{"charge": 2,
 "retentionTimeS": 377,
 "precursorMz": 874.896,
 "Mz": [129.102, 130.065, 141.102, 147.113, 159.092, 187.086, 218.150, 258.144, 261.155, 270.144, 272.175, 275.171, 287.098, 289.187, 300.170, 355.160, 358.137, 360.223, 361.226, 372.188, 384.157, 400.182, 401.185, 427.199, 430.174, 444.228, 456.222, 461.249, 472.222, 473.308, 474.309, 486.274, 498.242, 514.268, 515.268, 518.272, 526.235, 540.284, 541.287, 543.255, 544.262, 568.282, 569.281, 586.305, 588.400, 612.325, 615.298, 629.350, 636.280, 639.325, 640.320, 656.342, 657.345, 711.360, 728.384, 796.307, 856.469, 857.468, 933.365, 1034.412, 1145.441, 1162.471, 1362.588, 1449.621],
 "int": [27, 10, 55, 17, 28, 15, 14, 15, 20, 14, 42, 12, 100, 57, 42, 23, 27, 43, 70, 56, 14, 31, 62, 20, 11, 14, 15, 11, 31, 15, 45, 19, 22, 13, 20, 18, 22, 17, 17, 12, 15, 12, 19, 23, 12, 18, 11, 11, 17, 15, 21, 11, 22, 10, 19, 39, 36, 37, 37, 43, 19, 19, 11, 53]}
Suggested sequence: LWSSLQTHC(cam)C(cam)SQNK
Probability correct: 0.99
Bond coverage: 9 of 13
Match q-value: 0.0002
Ions assigned:
372.19  y3-NH3
1449.62  y12
1034.41  y8
272.18  a2
300.17  b2
796.31  y6
933.37  y7
159.09  immonium W
129.10  y1-H2O
261.16  y2
1162.47  y9
1145.44  y9-NH3
636.28  y5
147.11  y1
456.22  b4-H2O
1362.59  y11

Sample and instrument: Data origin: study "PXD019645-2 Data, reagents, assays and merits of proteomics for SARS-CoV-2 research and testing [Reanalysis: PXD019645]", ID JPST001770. Digest: trypsin. MS instrument: Orbitrap Fusion Lumos.